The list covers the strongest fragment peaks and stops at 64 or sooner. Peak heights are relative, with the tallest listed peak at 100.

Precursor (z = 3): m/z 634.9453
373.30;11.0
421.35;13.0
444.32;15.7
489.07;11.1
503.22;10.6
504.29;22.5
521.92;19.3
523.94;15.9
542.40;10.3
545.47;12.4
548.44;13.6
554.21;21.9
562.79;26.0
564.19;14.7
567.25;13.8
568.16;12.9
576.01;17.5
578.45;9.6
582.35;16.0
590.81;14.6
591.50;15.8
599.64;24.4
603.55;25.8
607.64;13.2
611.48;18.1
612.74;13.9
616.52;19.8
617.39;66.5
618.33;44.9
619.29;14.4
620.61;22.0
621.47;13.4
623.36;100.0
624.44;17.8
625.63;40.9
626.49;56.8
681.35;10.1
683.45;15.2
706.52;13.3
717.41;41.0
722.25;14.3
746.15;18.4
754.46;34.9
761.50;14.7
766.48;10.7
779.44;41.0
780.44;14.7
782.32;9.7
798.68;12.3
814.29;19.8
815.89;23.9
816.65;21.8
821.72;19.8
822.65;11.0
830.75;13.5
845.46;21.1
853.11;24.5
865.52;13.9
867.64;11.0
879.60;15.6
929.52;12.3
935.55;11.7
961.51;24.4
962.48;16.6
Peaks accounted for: 504.29 y5+ | 545.47 y10++ | 562.79 b9++ | 591.50 b10++ | 681.35 b6-H2O+ | 722.25 y7+ | 779.44 y8+ | 780.44 y8+ isotope | 814.29 b7+ | 961.51 b8+ | 962.48 b8+ isotope
Call: ELQQEADFYGSMDGANK
Confidence: 90%
Cleavages seen: 5 of 16; Source protein: Flagellar biosynthesis protein FlhA (flhA, A0AB74QEE4); Residues: 172-188; Organism: Clostridioides difficile; Order not shown by the fragments: E1-D7, S11-M12, D13-K17

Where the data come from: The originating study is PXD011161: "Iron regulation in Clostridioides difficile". Source species: Clostridioides difficile 050-P50-2011. Sample details: material: cells (cytoplasmic proteome); genotype: wild type; treatment: low iron; dose: 0.2 µM iron; time: exponential growth phase; medium: Clostridium difficile minimal medium (CDMM). Proteins were digested with trypsin. Precursors were fragmented using CID; instrument: LTQ Orbitrap Elite. Expect fragment mass errors of up to 0.5 m/z.